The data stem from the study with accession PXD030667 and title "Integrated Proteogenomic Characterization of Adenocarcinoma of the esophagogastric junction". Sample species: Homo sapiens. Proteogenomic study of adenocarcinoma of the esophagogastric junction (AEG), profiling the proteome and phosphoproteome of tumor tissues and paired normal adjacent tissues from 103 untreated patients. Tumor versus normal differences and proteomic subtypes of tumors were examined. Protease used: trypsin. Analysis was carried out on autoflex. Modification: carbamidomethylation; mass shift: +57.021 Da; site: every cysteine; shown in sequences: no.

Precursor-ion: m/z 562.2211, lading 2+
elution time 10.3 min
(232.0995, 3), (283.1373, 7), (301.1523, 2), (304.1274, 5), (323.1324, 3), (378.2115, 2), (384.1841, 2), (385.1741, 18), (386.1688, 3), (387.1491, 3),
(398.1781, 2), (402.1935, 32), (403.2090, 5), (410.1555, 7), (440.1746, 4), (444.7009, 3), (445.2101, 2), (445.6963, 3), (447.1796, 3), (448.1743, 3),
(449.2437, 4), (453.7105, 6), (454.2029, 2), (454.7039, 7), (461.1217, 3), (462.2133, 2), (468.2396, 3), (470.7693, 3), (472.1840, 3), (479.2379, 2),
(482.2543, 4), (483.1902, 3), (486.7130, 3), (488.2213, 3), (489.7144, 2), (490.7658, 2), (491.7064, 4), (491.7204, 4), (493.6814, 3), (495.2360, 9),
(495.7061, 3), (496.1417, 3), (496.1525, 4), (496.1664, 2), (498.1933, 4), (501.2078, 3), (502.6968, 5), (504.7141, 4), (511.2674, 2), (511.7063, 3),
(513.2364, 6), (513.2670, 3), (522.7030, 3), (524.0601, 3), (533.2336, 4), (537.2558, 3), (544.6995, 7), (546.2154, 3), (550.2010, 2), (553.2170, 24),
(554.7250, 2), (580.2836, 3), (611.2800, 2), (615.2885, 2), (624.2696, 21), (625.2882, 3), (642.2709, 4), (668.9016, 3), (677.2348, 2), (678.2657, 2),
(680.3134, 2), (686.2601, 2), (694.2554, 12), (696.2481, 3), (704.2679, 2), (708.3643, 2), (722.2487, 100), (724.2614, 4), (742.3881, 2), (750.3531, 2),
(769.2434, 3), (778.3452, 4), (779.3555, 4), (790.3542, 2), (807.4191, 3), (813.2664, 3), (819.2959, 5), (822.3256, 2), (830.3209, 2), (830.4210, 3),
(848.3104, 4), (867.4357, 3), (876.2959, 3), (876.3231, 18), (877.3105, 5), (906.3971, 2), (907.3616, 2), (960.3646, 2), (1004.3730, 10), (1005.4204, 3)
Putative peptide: GDRS[+79.9663]PEPGQT (confidence 0.99)
Calculated monoisotopic mass: 1122.4343 Da | Mass error: -5.9 ppm | Matched intensity: 56% | Taxon: Homo sapiens | Residues whose order the peaks leave open: G1-S4, P5-E6
Fragment ions: {"internal-PGQ": 283.1373, "y4-H2O": 384.1841, "y4-NH3": 385.1741, "b4-H3PO4": 398.1781, "y4": 402.1935, "b7++": 410.1555, "b9-H3PO4++": 453.7105, "b9-H2O++": 493.6814, "b5-H3PO4": 495.2360, "b4": 496.1525, "b9++": 502.6968, "precursor-H3PO4++": 513.2364, "internal-RS[+79.9663]PE": 550.2010, "precursor-H2O++": 553.2170, "b6-H3PO4": 624.2696, "a6": 694.2554, "b6": 722.2487, "b8-H3PO4": 778.3452, "b7": 819.2959, "b8": 876.3231, "b9-H3PO4": 906.3971, "b9": 1004.3730}